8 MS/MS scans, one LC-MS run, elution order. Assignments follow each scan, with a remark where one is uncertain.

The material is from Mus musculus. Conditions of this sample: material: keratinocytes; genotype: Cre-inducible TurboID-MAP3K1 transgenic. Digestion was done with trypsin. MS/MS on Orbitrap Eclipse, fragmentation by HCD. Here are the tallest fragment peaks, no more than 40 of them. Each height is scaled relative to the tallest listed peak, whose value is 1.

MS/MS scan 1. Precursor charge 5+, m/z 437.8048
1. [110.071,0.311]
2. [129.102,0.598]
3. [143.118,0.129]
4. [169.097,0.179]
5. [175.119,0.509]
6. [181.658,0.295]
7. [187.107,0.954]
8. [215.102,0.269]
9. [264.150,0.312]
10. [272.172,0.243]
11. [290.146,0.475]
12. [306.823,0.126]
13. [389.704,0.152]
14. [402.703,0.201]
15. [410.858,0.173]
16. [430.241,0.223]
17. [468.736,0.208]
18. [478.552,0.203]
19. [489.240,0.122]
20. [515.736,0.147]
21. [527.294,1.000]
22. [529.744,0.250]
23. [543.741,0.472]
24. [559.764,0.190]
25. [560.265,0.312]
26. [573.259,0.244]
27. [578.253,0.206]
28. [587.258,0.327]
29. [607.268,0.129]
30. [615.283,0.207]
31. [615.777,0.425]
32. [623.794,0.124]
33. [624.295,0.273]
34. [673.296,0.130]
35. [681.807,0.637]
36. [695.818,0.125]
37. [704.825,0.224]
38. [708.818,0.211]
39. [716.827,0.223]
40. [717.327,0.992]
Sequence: EFRGDDGRGGGSGGTNHPSAPR with an M+1 precursor
Certainty: good, 90%
Matched peaks:
175.119,y1 +R
272.172,y2 +P
430.241,y4 +SA
527.294,y5 +P
264.150,y5(2+)
389.704,y7(2+) +NH
468.736,y9(2+) +GT
560.265,y12-H2O(2+)
587.258,b5-H2O
543.741,b11-H2O(2+)
110.071,imm(H)

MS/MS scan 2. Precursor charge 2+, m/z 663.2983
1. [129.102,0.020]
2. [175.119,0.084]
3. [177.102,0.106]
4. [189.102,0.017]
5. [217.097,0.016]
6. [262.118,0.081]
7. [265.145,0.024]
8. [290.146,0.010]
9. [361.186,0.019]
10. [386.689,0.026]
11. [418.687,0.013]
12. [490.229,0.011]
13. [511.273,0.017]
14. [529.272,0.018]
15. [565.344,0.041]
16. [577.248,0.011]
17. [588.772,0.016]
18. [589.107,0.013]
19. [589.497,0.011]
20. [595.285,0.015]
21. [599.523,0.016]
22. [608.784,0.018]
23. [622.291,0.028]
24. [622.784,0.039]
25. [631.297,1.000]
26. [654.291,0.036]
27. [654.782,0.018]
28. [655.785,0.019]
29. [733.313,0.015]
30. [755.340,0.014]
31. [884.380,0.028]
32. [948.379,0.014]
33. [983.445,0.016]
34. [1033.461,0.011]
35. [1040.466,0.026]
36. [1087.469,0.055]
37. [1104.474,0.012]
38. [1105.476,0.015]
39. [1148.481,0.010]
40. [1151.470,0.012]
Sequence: (cam)-FGVEQDRM(ox)DR
Certainty: fair, 75%
Matched peaks:
175.119,y1 +R
290.146,y2 +D
418.687,y6(2+)
262.118,b2 +(cam)-FG
361.186,b3 +V
490.229,b4 +E
733.313,b6 +QD
1151.470,b9 +RM(ox)D
386.689,y6-CH4SO(2+)
948.379,y7-NH3
1104.474,y9-NH3
177.102,a1
631.297,precursor-CH4SO(2+)
654.291,precursor-H2O(2+)
654.782,precursor-NH3(2+)
1105.476,y9-NH3 iso1

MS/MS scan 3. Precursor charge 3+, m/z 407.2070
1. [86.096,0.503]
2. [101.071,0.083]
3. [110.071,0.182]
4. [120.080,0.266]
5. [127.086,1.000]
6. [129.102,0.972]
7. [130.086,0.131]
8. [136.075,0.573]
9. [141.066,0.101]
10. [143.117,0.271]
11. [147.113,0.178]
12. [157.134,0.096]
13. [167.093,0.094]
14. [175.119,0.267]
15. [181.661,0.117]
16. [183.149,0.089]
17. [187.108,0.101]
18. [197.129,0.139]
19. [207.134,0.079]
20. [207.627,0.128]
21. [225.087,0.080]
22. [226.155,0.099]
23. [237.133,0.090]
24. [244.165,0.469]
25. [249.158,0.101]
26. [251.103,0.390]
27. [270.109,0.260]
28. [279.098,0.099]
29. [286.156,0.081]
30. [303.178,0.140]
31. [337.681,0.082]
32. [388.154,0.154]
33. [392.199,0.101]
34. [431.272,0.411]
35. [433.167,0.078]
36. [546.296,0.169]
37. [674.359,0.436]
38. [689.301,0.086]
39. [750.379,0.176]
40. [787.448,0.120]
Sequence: (cam)-PDYLGADQRK
Certainty: tentative, 40%
Close rivals: PD(cam)YLGADQRK, speculative, 35%
Matched peaks, assuming the first:
147.113,y1 +K
431.272,y3 +QR
546.296,y4 +D
674.359,y6 +GA
337.681,y6(2+)
787.448,y7 +L
270.109,b2 +(cam)-PD
433.167,b3 +Y
129.102,y1-H2O
130.086,y1-NH3
207.627,y3-NH3(2+)
127.086,a1
251.103,int(DY-CO)
279.098,int(DY)
86.096,imm(L/I)
101.071,imm(Q)
136.075,imm(Y)

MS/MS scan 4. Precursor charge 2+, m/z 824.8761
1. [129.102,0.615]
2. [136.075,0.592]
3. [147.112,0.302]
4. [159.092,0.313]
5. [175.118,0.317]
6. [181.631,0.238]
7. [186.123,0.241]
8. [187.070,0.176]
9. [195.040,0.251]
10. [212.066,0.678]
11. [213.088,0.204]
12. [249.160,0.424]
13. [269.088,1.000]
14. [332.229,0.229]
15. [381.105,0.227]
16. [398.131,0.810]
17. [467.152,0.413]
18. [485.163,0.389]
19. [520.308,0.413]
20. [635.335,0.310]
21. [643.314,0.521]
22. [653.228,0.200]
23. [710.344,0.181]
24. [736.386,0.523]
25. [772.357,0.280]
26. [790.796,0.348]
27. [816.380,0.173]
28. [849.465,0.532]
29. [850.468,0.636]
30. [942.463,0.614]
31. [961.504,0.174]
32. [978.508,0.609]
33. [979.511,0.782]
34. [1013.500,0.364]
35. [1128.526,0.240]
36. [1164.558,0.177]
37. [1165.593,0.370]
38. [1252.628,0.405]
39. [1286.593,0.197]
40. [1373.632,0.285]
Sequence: N(-nh3)NGESWELTDSTGKK
Certainty: speculative, 35%
Close rivals: NN(-nh3)GESWELTDSTGKK, speculative, 35%
Matched peaks, assuming the first:
147.112,y1 +K
332.229,y3 +GK
520.308,y5 +ST
635.335,y6 +D
736.386,y7 +T
849.465,y8 +L
978.508,y9 +E
212.066,b2 +N(-nh3)N
269.088,b3 +G
398.131,b4 +E
485.163,b5 +S
129.102,y1-H2O
710.344,y13-H2O(2+)
195.040,b2-NH3
381.105,b4-NH3
467.152,b5-H2O
653.228,b6-H2O
186.123,int(GK)
187.070,int(GE)
159.092,imm(W)

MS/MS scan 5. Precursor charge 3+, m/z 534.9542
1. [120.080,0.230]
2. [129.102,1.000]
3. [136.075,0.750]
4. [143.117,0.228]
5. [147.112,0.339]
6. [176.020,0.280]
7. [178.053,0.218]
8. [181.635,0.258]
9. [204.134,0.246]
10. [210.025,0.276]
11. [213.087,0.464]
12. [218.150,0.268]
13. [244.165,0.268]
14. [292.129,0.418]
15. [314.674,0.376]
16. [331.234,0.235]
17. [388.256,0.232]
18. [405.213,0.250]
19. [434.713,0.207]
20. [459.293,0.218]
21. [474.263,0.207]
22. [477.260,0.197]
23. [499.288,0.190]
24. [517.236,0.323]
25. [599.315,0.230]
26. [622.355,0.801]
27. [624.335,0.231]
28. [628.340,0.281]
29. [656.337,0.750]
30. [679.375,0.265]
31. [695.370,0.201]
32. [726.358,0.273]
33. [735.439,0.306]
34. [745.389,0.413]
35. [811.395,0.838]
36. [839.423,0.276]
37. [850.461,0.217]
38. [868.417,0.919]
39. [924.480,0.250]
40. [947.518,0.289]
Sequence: LAREE(cam)PDIYQIAK
Certainty: speculative, 35%
Close rivals: LARE(cam)EPDIYQIAK, speculative, 30%; (cam)-LAREEPDIYQIAK, speculative, 5%
Matched peaks, assuming the first:
147.112,y1 +K
218.150,y2 +A
331.234,y3 +I
459.293,y4 +Q
622.355,y5 +Y
735.439,y6 +I
850.461,y7 +D
947.518,y8 +P
474.263,y8(2+)
745.389,y12(2+)
656.337,b5
868.417,b7 +PD
434.713,b7(2+)
129.102,y1-H2O
628.340,a5
213.087,int(PD)
292.129,int(YQ)
405.213,int(IYQ)
136.075,imm(Y)

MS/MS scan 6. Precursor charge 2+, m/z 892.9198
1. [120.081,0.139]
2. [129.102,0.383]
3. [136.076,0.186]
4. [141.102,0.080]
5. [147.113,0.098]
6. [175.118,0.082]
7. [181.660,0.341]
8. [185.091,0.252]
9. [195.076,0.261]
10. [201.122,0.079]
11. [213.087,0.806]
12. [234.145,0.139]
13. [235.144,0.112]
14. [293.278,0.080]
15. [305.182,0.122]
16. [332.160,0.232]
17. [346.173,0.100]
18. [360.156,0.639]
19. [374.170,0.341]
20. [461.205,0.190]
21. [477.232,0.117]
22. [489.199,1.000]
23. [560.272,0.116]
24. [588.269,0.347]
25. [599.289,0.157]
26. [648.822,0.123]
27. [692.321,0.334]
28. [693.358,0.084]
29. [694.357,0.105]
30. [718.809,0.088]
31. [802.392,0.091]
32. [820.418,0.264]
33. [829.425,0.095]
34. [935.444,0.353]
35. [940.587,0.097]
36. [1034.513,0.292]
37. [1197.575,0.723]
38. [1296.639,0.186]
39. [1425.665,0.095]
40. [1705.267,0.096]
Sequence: (fo)-SPFEVYVDKSQGDASK
Certainty: good, 90%
Matched peaks:
147.113,y1 +K
234.145,y2 +S
305.182,y3 +A
477.232,y5 +GD
692.321,y7 +SQ
820.418,y8 +K
935.444,y9 +D
1034.513,y10 +V
1197.575,y11 +Y
599.289,y11(2+)
1296.639,y12 +V
648.822,y12(2+)
213.087,b2 +(fo)-SP
360.156,b3 +F
489.199,b4 +E
588.269,b5 +V
129.102,y1-H2O
195.076,b2-H2O
185.091,a2
332.160,a3
461.205,a4
560.272,a5
374.170,int(PFE)
120.081,imm(F)
136.076,imm(Y)

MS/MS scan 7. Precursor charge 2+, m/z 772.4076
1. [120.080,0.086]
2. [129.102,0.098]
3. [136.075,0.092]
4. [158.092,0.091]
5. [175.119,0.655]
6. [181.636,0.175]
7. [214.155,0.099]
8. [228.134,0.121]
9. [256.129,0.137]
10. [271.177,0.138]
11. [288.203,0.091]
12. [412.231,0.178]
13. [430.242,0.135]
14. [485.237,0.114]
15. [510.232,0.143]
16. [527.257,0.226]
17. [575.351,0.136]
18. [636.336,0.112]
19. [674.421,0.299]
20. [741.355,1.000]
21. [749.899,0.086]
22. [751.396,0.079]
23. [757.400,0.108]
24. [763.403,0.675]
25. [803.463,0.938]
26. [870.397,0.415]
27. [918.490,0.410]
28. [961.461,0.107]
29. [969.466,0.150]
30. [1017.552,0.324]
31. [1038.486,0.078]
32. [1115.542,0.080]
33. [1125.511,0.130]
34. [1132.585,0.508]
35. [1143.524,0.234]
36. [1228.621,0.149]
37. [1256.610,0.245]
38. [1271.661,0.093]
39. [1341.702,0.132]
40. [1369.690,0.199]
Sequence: (fo)-NLRDVDEVSSLLR
Certainty: good, 85%
Matched peaks:
175.119,y1 +R
288.203,y2 +L
575.351,y5 +SSL
674.421,y6 +V
803.463,y7 +E
918.490,y8 +D
1017.552,y9 +V
1132.585,y10 +D
256.129,b2 +(fo)-NL
412.231,b3 +R
527.257,b4 +D
741.355,b6 +VD
870.397,b7 +E
969.466,b8 +V
485.237,b8(2+)
1143.524,b10 +SS
1256.610,b11 +L
1369.690,b12 +L
158.092,y1-NH3
271.177,y2-NH3
1271.661,y11-NH3
636.336,y11-NH3(2+)
510.232,b4-NH3
1038.486,b9-H2O
1125.511,b10-H2O
228.134,a2
1228.621,a11
1341.702,a12
763.403,precursor-H2O(2+)

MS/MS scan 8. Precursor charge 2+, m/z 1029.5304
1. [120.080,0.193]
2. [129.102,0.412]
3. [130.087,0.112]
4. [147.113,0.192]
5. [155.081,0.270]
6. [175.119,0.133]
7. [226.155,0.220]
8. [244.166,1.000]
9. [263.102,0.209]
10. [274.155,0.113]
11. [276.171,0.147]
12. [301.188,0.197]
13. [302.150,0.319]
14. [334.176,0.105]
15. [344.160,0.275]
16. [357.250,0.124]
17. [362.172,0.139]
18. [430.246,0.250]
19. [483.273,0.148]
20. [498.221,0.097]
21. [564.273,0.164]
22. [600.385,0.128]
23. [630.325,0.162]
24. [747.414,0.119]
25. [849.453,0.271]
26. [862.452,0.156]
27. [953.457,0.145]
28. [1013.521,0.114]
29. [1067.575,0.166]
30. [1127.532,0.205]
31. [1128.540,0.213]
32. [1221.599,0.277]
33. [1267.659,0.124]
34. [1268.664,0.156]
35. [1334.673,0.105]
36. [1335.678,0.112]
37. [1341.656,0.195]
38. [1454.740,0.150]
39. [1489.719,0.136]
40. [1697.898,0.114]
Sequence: (fo)-FSVPGFKAEGPEVDVNLPK
Certainty: speculative, 35%
Matched peaks:
147.113,y1 +K
244.166,y2 +P
357.250,y3 +L
1067.575,y10
1267.659,y12 +AE
263.102,b2 +(fo)-FS
362.172,b3 +V
862.452,b8
129.102,y1-H2O
130.087,y1-NH3
226.155,y2-H2O
344.160,b3-H2O
1128.540,b11-NH3
564.273,b11-H2O(2+)
334.176,a3
155.081,int(PG)
276.171,int(FK)
302.150,int(PGF)
430.246,int(PGFK)
630.325,int(PGFKAE)
120.080,imm(F)
1268.664,y12 iso1